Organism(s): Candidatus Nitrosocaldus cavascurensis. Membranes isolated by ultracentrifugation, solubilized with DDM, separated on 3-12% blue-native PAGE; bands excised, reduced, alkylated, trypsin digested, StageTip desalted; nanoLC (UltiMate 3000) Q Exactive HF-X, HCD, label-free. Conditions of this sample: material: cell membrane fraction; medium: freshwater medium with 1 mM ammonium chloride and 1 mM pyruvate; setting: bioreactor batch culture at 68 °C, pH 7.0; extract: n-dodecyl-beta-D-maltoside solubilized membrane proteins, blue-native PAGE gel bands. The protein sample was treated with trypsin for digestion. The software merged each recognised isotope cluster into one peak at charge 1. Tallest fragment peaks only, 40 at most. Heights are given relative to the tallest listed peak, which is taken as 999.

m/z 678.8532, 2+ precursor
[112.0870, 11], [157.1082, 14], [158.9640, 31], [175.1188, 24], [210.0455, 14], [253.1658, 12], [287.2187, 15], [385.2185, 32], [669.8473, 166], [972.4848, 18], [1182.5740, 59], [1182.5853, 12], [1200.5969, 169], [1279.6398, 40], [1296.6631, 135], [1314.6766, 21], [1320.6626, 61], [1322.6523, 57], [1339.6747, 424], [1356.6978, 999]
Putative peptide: LRDKQEYINR and a sodium ion in place of a proton (+21.982 Da), position not fixed by the fragments
Probability correct: 40%
Could also be: something else - 60%
Neutral mass: 1355.692 Da
Labelled peaks:
| m/z | ion |
|---|---|
| 175.1188 | y1 |
| 972.4848 | y7 |
| 385.2185 | b3 |
| 1182.5853 | b9 |
| 157.1082 | y1-18 |
| 253.1658 | b2-17 |
| 669.8473 | p-18(2+) |
| 1356.6978 | p |
| 112.0870 | imm(R-17) |